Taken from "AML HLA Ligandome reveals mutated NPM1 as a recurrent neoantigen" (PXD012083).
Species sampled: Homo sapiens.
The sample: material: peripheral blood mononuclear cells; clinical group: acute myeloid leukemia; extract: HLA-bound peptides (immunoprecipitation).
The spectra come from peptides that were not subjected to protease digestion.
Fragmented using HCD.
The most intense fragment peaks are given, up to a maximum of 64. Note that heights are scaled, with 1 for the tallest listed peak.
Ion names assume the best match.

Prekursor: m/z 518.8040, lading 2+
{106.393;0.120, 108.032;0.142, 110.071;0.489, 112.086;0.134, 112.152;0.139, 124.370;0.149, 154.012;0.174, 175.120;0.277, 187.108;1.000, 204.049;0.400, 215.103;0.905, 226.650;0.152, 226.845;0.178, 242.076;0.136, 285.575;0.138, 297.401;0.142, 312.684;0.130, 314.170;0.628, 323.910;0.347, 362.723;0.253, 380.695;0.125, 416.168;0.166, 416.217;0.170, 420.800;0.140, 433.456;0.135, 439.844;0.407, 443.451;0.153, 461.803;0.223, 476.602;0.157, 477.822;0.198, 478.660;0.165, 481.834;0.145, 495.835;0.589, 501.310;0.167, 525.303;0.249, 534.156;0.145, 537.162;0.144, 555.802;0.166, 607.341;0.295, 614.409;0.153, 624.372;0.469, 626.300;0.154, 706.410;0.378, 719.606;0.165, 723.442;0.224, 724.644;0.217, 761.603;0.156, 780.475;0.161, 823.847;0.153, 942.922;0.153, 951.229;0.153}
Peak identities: 110.071 = imm H, 112.086 = imm R-17, 175.120 = y1, 187.108 = a2, 215.103 = b2, 312.684 = y5^2, 314.170 = b3, 525.303 = y4, 607.341 = y5-17, 624.372 = y5, 706.410 = y6-17, 723.442 = y6
Possible sequences: {"DVVVVHGRR": 0.98}
Modified residues: none | Molecular formula: C44H77N17O12 | Theoretical neutral mass: 1035.5938 Da | Cleavages seen: 5 of 8 | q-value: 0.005 | Protein match: 3-ketoacyl-CoA thiolase, peroxisomal (ACAA1, P09110) | Organism: Homo sapiens | Observed mass: 1035.593 Da | Order not shown by the fragments: D1-V2, H6-R8